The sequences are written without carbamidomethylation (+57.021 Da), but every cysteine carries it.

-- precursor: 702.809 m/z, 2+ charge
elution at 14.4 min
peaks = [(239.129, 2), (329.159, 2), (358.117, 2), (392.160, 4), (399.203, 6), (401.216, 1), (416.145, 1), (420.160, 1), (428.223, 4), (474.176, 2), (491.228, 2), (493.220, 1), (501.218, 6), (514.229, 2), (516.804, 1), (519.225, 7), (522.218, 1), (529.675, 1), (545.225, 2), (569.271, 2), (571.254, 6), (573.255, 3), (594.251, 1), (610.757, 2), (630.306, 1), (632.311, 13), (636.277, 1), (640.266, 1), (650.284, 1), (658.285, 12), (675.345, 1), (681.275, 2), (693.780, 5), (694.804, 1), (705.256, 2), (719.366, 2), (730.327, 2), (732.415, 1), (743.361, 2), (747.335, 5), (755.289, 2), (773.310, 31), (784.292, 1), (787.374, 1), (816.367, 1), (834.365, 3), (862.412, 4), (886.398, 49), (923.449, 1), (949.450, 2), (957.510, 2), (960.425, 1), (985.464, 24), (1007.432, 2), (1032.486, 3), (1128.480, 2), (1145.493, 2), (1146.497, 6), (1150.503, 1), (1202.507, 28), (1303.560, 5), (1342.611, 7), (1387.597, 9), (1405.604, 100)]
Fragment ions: {"399.20": "y4", "514.23": "y5 +D", "571.25": "y6 +G", "658.29": "y7 +S", "773.31": "y8 +D", "886.40": "y9 +L", "985.46": "y10 +V", "1145.49": "y11 +C", "573.26": "y11 2+", "1202.51": "y12 +G", "1303.56": "y13 +T", "420.16": "b4", "519.23": "b5 +V", "632.31": "b6 +L", "747.34": "b7 +D", "834.37": "b8 +S", "640.27": "y7-H2O", "755.29": "y8-H2O", "501.22": "b5-H2O", "816.37": "b8-H2O", "392.16": "a4", "491.23": "a5"}
Interpretation: TTGCVLDSGDGVSH
Probability correct: 0.99
Other contenders: none close
Mods: only the fixed ones
Molecular formula: C55H89N17O24S
Calculated mass: 1403.5987 Da
Termini: one end was not made by the enzyme
Order not fixed by the main ion series: G11-H14

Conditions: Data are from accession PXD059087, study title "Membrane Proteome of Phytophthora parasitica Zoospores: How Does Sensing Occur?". The sample under study is from Phytophthora nicotianae. Experimental condition: material: zoospore flagella membrane fraction; time: zoospore stage; medium: V8 liquid medium, then 2% water agar for 7 days, zoospores released in water; extract: membrane-enriched (Mem-PER), SDS-PAGE gel band in-gel tryptic digest. Digestion was done with trypsin. Tandem mass spectra were obtained on timsTOF Pro.